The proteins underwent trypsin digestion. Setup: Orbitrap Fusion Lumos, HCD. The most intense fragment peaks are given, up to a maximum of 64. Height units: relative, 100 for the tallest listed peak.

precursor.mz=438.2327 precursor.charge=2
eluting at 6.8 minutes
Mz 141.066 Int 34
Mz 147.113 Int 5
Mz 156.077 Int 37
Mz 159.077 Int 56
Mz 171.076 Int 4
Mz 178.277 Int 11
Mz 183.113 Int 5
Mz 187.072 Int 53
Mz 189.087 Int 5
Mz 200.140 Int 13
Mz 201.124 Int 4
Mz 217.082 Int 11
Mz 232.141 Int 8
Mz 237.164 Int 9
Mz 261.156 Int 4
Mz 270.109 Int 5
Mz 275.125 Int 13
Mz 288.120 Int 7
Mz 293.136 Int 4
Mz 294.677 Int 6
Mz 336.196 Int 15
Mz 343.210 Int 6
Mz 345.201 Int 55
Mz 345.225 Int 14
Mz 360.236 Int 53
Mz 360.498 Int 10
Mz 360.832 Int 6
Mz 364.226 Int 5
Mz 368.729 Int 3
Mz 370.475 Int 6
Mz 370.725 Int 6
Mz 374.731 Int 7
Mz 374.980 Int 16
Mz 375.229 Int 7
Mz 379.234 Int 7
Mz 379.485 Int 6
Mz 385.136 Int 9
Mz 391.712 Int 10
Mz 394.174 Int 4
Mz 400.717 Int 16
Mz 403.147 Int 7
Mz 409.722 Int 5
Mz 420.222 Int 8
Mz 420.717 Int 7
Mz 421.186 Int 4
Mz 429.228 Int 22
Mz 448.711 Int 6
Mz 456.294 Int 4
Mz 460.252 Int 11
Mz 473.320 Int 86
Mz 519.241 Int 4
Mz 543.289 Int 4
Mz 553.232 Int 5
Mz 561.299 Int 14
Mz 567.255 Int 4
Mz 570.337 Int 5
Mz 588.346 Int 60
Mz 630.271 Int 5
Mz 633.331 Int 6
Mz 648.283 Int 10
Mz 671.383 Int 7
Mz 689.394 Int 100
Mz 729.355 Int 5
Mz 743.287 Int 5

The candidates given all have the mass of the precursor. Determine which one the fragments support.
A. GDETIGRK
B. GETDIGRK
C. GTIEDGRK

The answer is B, GETDIGRK.

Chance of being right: 99%
Fragment annotation: 147.11 y1, 360.24 y3, 473.32 y4, 237.16 y4^2+, 588.35 y5, 294.68 y5^2+, 689.39 y6, 345.20 y6^2+, 409.72 y7^2+, 187.07 b2, 288.12 b3, 403.15 b4, 729.36 b7, 343.21 y3-17, 456.29 y4-17, 570.34 y5-18, 671.38 y6-18, 336.20 y6-18^2+, 400.72 y7-18^2+, 270.11 b3-18, 385.14 b4-18, 159.08 a2, 429.23 parent-18^2+, 189.09 TD-28 internal, 217.08 TD internal